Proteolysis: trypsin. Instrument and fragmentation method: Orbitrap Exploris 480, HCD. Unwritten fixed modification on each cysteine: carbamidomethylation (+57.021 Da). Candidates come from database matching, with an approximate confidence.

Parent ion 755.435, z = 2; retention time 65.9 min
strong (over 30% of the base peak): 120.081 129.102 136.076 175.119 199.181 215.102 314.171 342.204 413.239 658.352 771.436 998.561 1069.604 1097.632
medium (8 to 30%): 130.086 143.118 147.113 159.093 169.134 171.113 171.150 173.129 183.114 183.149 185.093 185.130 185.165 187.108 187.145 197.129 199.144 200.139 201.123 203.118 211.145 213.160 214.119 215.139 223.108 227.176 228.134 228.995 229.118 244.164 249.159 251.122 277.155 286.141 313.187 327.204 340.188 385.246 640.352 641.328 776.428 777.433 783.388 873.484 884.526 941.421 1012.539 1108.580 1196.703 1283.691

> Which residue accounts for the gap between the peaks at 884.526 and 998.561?
The gap amounts to 114.035; the matching residue is asparagine (N) at residue mass 114.043.

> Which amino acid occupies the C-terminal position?
Arginine [R].

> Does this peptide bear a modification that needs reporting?
No, nothing to report.

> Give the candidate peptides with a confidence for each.
  VDVVVNLLPTGVER (confidence 0.99)

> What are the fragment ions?
y1: 175.119
a2: 187.108
b2: 215.102
int(GVE): 286.141
int(VVN): 313.187
b3: 314.171
int(VNL): 327.204
a4: 385.246
b4: 413.239
y6-17: 641.328
y6: 658.352
y7: 771.436
y8: 884.526
y9: 998.561
y10: 1097.632
y11: 1196.703